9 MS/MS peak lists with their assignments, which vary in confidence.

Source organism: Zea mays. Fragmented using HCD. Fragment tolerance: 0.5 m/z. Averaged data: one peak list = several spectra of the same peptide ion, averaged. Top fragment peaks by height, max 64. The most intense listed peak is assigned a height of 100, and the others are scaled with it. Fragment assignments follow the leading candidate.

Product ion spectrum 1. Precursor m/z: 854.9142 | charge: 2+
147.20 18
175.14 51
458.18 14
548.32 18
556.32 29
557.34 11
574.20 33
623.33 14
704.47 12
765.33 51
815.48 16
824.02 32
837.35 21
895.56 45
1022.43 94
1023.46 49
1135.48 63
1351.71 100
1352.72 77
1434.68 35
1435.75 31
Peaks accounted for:
| m/z | ion |
|---|---|
| 175.14 | y1 |
| 765.33 | y6 |
| 1022.43 | y8 |
| 1135.48 | y9 |
| 1351.71 | y11 |
| 574.20 | b5 |
| 815.48 | b7 |
| 548.32 | y4-NH3 |
| 556.32 | b5-H2O |
| 557.34 | b5-H2O iso1 |
| 1023.46 | y8 iso1 |
| 1352.72 | y11 iso1 |
Best match: LPM[Oxidation]SEIQESINEFR, 90%
Theoretical neutral mass: 1707.8138 Da
Residues the ladder does not order: L1-M3, S4-E5, S9-F13

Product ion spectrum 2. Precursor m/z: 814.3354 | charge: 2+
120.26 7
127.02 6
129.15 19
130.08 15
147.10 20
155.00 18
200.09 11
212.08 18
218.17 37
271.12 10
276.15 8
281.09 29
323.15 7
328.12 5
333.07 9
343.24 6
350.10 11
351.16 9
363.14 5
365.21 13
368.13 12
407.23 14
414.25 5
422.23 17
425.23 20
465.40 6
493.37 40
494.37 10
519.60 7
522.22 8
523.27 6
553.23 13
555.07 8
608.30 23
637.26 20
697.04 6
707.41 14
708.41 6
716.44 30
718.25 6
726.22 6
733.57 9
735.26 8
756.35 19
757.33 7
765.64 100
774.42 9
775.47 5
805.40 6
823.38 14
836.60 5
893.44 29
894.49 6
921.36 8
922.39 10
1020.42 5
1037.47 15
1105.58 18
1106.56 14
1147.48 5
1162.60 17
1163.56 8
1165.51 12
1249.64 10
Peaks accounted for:
| m/z | ion |
|---|---|
| 147.10 | y1 |
| 218.17 | y2 |
| 365.21 | y3 |
| 422.23 | y4 |
| 493.37 | y5 |
| 608.30 | y6 |
| 707.41 | y7 |
| 893.44 | y9 |
| 1105.58 | y11 |
| 553.23 | y11++ |
| 1162.60 | y12 |
| 1249.64 | y13 |
| 155.00 | b2 |
| 212.08 | b3 |
| 735.26 | b8 |
| 921.36 | b10 |
| 1020.42 | b11 |
| 129.15 | y1-H2O |
| 200.09 | y2-H2O |
| 281.09 | b4-H3PO4 |
| 368.13 | b5-H3PO4 |
| 425.23 | b6-H3PO4 |
| 522.22 | b7-H3PO4 |
| 637.26 | b8-H3PO4 |
| 718.25 | b8-NH3 |
| 823.38 | b10-H3PO4 |
| 922.39 | b11-H3PO4 |
| 1037.47 | b12-H3PO4 |
| 1165.51 | b14-H3PO4 |
| 127.02 | a2 |
| 765.64 | precursor-H3PO4++ |
| 805.40 | precursor-H2O++ |
| 120.26 | imm. F |
| 494.37 | y5 iso1 |
| 708.41 | y7 iso1 |
| 894.49 | y9 iso1 |
| 1106.56 | y11 iso1 |
| 1163.56 | y12 iso1 |
Best match: PGGS[Phospho]SGPDGEVDAGFAK, 80%; PGGSS[Phospho]GPDGEVDAGFAK, 15%
Same sequence; the site is what is uncertain.

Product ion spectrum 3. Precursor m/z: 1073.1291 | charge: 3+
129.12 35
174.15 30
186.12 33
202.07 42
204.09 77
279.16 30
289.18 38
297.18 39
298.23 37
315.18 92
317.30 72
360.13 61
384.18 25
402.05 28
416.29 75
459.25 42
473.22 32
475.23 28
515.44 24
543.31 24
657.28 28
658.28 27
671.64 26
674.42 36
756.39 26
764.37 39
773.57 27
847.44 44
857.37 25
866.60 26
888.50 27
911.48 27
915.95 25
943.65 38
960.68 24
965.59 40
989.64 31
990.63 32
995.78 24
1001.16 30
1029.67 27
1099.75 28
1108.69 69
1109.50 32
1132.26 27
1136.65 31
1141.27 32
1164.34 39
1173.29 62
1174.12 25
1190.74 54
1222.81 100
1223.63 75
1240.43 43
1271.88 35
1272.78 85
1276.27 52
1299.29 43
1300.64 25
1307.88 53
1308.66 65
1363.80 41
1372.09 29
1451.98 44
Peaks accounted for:
| m/z | ion |
|---|---|
| 204.09 | y2 |
| 317.30 | y3 |
| 416.29 | y4 |
| 515.44 | y5 |
| 888.50 | y9 |
| 989.64 | y10 |
| 1136.65 | y11 |
| 943.65 | y16++ |
| 1001.16 | y17++ |
| 1029.67 | y18++ |
| 1108.69 | y20++ |
| 1173.29 | y21++ |
| 1271.88 | y23++ |
| 1307.88 | y24++ |
| 1372.09 | y25++ |
| 1451.98 | y26++ |
| 202.07 | b2 |
| 315.18 | b3 |
| 475.23 | b4 |
| 129.12 | y1-H2O |
| 186.12 | y2-H2O |
| 297.18 | b3-H2O |
| 657.28 | b6-H2O |
| 174.15 | a2 |
| 756.39 | b7-H2O or y7-H2O |
| 1222.81 | y22++ or b22++ |
Best match: NSLC[Carbamidomethyl]Q[Deamidated]AVVEGTGDHC[Carbamidomethyl]C[Carbamidomethyl]EYM[Oxidation]TGGC[Carbamidomethyl]VVVLGK, 99%
Theoretical neutral mass: 3216.3654 Da
Residues the ladder does not order: N1-S2, G10-T11, H14-Y18, G21-V24, G28-K29

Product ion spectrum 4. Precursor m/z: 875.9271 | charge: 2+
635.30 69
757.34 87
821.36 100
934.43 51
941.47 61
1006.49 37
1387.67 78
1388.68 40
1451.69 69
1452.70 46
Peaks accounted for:
| m/z | ion |
|---|---|
| 635.30 | y5 |
| 821.36 | y6 |
| 934.43 | y7 |
| 1451.69 | y12 |
| 1452.70 | y12 iso1 |
Best match: LWSETEALWAEM[Oxidation]LR, 90%
Theoretical neutral mass: 1749.8396 Da
Residues the ladder does not order: L1-W2, S3-A7, A10-R14

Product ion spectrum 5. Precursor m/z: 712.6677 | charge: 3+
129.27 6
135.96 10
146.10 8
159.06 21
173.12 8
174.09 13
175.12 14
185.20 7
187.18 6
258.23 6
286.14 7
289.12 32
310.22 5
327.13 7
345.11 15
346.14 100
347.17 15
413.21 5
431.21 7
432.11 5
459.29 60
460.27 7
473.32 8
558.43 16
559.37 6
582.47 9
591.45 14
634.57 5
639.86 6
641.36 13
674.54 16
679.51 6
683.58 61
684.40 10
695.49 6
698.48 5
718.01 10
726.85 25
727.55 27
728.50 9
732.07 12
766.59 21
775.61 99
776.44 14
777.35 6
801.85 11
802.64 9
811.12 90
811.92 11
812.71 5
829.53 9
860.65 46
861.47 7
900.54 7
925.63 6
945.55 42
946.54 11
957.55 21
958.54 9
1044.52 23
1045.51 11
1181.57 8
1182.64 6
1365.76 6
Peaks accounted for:
| m/z | ion |
|---|---|
| 175.12 | y1 |
| 641.36 | y7 |
| 829.53 | y9 |
| 900.54 | y10 |
| 957.55 | y11 |
| 1044.52 | y12 |
| 1181.57 | y13 |
| 591.45 | y13++ |
| 1365.76 | y15 |
| 683.58 | y15++ |
| 726.85 | y16++ |
| 775.61 | y17++ |
| 811.12 | y18++ |
| 860.65 | y19++ |
| 945.55 | y21++ |
| 582.47 | y13-H2O++ |
| 674.54 | y15-H2O++ |
| 718.01 | y16-H2O++ |
| 766.59 | y17-H2O++ |
| 801.85 | y18-H2O++ |
| 286.14 | b3-H2O |
| 958.54 | y11 iso1 |
| 1045.51 | y12 iso1 |
| 1182.64 | y13 iso1 |
Best match: MDGLVAPSPSHSGATSGGGASHR, 99%
Theoretical neutral mass: 2134.9814 Da
Residues the ladder does not order: M1-D2, G3-L4, P9-S10, T15-S16, G17-H22

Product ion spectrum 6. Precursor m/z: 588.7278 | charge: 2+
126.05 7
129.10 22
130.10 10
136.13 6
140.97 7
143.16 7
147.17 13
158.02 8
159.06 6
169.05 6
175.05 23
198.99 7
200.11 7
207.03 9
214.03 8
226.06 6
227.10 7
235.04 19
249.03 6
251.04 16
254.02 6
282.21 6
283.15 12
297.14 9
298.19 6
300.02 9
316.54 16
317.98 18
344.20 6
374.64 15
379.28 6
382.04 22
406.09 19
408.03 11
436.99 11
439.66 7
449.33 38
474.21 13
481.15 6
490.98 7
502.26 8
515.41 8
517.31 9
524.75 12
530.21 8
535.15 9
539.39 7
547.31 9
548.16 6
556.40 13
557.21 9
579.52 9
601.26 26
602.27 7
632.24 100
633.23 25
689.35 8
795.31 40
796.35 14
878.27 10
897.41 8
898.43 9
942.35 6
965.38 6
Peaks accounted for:
| m/z | ion |
|---|---|
| 175.05 | y1 |
| 406.09 | y3 |
| 535.15 | y4 |
| 632.24 | y5 |
| 316.54 | y5++ |
| 795.31 | y6 |
| 942.35 | y7 |
| 515.41 | y8++ |
| 235.04 | b2 |
| 382.04 | b3 |
| 158.02 | y1-NH3 |
| 317.98 | y2-NH3 |
| 207.03 | a2 |
| 579.52 | precursor-H2O++ |
| 136.13 | imm. Y |
| 633.23 | y5 iso1 |
| 796.35 | y6 iso1 |
Best match: M[Oxidation]SM[Oxidation]YPEAC[Carbamidomethyl]R, 99%
Theoretical neutral mass: 1175.4410 Da
Residues the ladder does not order: A7-C8

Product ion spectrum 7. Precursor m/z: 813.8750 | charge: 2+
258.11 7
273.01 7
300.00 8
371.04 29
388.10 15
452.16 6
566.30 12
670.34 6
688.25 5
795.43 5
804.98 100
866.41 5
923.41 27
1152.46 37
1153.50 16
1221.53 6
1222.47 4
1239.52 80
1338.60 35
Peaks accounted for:
| m/z | ion |
|---|---|
| 566.30 | y4 |
| 1152.46 | y10 |
| 1239.52 | y11 |
| 1338.60 | y12 |
| 388.10 | b3 |
| 1221.53 | y11-H2O |
| 371.04 | b3-NH3 |
| 688.25 | b6-NH3 |
| 804.98 | precursor-H2O++ |
| 1153.50 | y10 iso1 |
Best match: QC[Carbamidomethyl]VSTEGVEADYIR, 90%
Theoretical neutral mass: 1625.7355 Da
Residues the ladder does not order: Q1-C2, T5-A10, D11-R14

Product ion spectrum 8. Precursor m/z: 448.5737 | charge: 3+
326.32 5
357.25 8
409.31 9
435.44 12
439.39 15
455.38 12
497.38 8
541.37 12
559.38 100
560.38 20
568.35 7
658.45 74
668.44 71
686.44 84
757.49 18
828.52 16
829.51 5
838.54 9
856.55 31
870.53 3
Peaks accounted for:
| m/z | ion |
|---|---|
| 559.38 | y5 |
| 658.45 | y6 |
| 686.44 | b6 |
| 856.55 | b8 |
| 497.38 | b9++ |
| 541.37 | y5-H2O |
| 870.53 | y8-H2O |
| 439.39 | b4-NH3 |
| 568.35 | b5-NH3 |
| 668.44 | b6-H2O |
| 838.54 | b8-H2O |
| 560.38 | y5 iso1 |
Best match: RAVEETVAHFGK, 90%
Theoretical neutral mass: 1342.6993 Da
Residues the ladder does not order: R1-T6, F10-K12

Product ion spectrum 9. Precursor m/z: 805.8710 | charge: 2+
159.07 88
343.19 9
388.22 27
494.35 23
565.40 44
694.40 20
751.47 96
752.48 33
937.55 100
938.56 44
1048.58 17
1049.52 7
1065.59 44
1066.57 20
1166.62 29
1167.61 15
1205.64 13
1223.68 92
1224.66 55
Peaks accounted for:
| m/z | ion |
|---|---|
| 494.35 | y4 |
| 565.40 | y5 |
| 694.40 | y6 |
| 751.47 | y7 |
| 937.55 | y8 |
| 1065.59 | y9 |
| 1166.62 | y10 |
| 1223.68 | y11 |
| 388.22 | b3 |
| 1048.58 | y9-NH3 |
| 1205.64 | y11-H2O |
| 159.07 | imm. W |
| 752.48 | y7 iso1 |
| 938.56 | y8 iso1 |
| 1049.52 | y9-NH3 iso1 |
| 1066.57 | y9 iso1 |
| 1167.61 | y10 iso1 |
| 1224.66 | y11 iso1 |
Best match: NSWGTQWGEAGYVR, 99%
Theoretical neutral mass: 1609.7274 Da
Residues the ladder does not order: N1-W3, G11-R14